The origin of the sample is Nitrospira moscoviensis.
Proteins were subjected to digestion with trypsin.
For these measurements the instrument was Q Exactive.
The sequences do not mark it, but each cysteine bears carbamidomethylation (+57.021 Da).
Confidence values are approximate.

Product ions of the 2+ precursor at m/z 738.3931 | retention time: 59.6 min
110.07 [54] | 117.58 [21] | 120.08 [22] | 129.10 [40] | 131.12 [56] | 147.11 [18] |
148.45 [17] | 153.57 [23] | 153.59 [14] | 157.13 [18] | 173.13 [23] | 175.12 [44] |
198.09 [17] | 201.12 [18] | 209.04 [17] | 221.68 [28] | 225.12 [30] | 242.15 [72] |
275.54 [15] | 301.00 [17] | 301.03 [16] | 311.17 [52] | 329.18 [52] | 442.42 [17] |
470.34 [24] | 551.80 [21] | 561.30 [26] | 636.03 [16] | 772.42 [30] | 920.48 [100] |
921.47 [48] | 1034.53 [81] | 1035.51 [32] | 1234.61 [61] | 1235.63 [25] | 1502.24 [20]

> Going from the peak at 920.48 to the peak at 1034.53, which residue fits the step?
The peaks are 114.05 apart, matching asparagine (N) with residue mass 114.04.

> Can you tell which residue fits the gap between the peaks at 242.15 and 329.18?
Gap: 87.03 | Match: serine (S) | Residue mass: 87.03

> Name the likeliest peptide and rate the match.
LQSINPYVGSLER, probability 0.99

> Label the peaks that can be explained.
y1 175.12; y5 561.30; y8 920.48; y9 1034.53; b2 242.15; b3 329.18; b2-NH3 225.12; b3-H2O 311.17

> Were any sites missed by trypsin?
Count: 0.